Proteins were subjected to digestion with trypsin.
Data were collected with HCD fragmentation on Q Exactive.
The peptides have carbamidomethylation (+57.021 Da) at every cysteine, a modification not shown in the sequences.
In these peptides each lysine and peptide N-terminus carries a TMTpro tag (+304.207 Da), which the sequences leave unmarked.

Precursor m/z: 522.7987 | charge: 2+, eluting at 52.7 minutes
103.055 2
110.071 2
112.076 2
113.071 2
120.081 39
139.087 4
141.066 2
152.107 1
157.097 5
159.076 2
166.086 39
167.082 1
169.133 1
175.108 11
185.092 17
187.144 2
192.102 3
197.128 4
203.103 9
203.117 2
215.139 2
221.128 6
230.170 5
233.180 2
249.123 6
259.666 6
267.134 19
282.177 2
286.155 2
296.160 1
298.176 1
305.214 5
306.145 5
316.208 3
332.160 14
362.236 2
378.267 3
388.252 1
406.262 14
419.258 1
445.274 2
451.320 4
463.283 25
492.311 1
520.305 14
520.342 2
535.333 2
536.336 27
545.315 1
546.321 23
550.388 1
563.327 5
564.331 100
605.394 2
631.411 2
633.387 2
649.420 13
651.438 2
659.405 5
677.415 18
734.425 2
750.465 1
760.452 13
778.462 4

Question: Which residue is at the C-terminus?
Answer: Phenylalanine [F].

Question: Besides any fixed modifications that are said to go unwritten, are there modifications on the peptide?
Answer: No, nothing to report.

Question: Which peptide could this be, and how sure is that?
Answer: TGTITTF
Confidence: 99%
Runners-up: -

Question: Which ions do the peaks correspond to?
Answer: y1 = 166.086; y2 = 267.134; b1 = 406.262; b2 = 463.283; b3 = 564.331; b4 = 677.415; b5 = 778.462; y2-18 = 249.123; b2-18 = 445.274; b3-18 = 546.321; b4-18 = 659.405; b5-18 = 760.452; a1 = 378.267; a3 = 536.336; a4 = 649.420; a5 = 750.465; GT-18 internal = 141.066; GT internal = 159.076; TT-28 internal = 175.108; TT-18 internal = 185.092; TI-28 internal = 187.144; TI-18 internal = 197.128; TT internal = 203.103; TI internal = 215.139; immonium F = 120.081; intact tag = 305.214

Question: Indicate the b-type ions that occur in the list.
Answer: b1, b2, b3, b4 and b5.

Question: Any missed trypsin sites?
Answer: There are none.